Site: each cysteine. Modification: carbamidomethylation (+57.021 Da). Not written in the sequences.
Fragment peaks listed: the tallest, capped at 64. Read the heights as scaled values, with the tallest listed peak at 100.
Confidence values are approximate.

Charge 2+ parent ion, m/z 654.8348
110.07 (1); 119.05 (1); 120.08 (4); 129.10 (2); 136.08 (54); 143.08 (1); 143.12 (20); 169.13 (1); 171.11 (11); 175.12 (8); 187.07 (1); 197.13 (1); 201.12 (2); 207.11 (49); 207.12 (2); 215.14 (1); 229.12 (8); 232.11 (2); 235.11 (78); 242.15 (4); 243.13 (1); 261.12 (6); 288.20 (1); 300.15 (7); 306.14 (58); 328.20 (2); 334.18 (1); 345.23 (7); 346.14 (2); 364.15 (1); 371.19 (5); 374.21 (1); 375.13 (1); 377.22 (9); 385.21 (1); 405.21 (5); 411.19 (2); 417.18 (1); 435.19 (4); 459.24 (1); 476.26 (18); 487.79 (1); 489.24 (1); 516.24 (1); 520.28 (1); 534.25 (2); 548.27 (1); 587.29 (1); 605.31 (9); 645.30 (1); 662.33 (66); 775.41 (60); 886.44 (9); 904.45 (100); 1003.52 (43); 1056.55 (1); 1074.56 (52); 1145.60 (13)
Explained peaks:
mz,ion
175.12,y1+ +R
288.20,y2+ +I
345.23,y3+ +G
476.26,y4+ +M
605.31,y5+ +E
662.33,y6+ +G
775.41,y7+ +L
904.45,y8+ +E
1003.52,y9+ +V
1074.56,y10+ +A
1145.60,y11+ +A
235.11,b2+ +YA
306.14,b3+ +A
405.21,b4+ +V
534.25,b5+ +E
328.20,y3-NH3+
459.24,y4-NH3+
587.29,y5-H2O+
645.30,y6-NH3+
886.44,y8-H2O+
1056.55,y10-H2O+
516.24,b5-H2O+
207.11,a2+
377.22,a4+
143.08,int. AA
143.12,int. AV-CO
171.11,int. AV
187.07,int. GE
201.12,int. VE-CO
215.14,int. EL-CO
229.12,int. VE
242.15,int. AAV
243.13,int. EL
300.15,int. AVE
371.19,int. AAVE
375.13,int. GEMG
136.08,immonium Y
Suggested sequence: YAAVELGEMGIR (confident)
Mods: none
Formula: C57H93N15O18S
Intensity explained: 95%
Backbone bonds with an ion: 11 of 11
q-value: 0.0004
Observed mass: 1307.655 Da
Residues whose order the peaks leave open: none

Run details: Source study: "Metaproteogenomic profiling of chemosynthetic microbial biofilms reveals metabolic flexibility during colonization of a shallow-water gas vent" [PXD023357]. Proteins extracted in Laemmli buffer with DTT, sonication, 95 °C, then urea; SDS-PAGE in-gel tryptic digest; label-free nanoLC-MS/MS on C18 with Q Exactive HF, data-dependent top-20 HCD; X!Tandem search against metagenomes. Sample details: organism: microbial mat metagenome (Epsilon- and Gammaproteobacteria); material: filamentous microbial biofilm; setting: shallow-water marine gas vent, about 3 m depth; extract: total protein, Laemmli buffer and urea, in-gel trypsin digest; method: label-free nanoLC-MS/MS, C18, Q Exactive HF, data-dependent acquisition. Enzymatic digestion was performed using trypsin.